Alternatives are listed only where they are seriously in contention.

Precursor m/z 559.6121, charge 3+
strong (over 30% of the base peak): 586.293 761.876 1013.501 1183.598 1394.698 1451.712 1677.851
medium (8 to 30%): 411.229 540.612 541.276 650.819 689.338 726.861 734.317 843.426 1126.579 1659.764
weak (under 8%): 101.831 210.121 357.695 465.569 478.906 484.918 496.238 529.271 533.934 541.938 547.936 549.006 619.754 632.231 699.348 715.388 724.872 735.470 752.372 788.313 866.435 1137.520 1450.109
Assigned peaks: 529.27 y5, 586.29 y6 +G, 357.70 y7 2+ +K, 843.43 y8 +E, 1013.50 y10 +P[+15.9949]G, 1126.58 y11 +I, 1183.60 y12 +G, 1394.70 y14 +PN, 1451.71 y15 +G, 761.88 y16 2+ +A, 689.34 y14-NH3 2+
Interpretation: GPAGPNGIP[+15.9949]GEKGPAGER
Confidence: 75%

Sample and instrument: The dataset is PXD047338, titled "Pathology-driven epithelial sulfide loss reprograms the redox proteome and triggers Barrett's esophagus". In terms of species, the sample is from Homo sapiens. Sample conditions: material: esophageal biopsy. The protein sample was treated with trypsin for digestion. Data were collected on timsTOF Pro 2.